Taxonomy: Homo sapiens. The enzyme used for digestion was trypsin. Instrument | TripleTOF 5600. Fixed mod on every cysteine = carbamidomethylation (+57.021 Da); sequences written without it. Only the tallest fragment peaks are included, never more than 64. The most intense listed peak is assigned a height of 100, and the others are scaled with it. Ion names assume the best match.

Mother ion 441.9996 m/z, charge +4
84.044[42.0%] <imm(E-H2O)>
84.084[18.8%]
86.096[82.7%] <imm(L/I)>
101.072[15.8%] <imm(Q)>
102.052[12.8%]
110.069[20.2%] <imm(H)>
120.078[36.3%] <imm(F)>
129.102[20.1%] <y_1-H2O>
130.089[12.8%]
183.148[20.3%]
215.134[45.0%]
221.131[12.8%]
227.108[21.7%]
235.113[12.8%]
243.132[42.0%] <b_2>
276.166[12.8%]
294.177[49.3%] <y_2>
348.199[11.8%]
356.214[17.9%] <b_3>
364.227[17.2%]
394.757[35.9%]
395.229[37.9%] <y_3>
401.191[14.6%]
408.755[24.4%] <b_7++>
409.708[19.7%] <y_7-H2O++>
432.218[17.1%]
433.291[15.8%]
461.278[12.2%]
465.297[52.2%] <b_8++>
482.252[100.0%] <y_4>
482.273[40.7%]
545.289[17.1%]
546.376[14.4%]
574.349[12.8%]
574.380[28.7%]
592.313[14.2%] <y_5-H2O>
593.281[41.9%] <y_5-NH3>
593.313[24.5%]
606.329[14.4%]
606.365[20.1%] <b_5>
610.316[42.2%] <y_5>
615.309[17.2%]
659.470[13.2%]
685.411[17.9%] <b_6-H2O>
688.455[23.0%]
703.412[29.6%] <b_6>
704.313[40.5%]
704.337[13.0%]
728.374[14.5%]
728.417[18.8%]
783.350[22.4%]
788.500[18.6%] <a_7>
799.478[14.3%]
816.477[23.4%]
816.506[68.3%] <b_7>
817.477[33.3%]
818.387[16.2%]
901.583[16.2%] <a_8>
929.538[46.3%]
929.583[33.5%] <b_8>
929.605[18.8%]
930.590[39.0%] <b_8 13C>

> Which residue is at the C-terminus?
The residue is lysine (K).

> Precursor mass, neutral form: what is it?
Taking the proton mass 1.00728 off the m/z and then multiplying by 4 gives 1763.969 Da.

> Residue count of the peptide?
The peptide has 15 residues.

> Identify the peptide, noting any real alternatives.
1) LELLHPIIPEQSTFK - secure, 99%

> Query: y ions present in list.
y2, y3, y4 and y5.

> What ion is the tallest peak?
The ion y_4 accounts for m/z 482.252: the last 4 residues (STFK), charge 1+.

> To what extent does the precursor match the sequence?
m/z calculated: 442.0028. Resulting error: -7.3 ppm.

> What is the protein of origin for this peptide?
Protein SGT1 homolog (SUGT1, Q9Y2Z0), residues 222 to 236.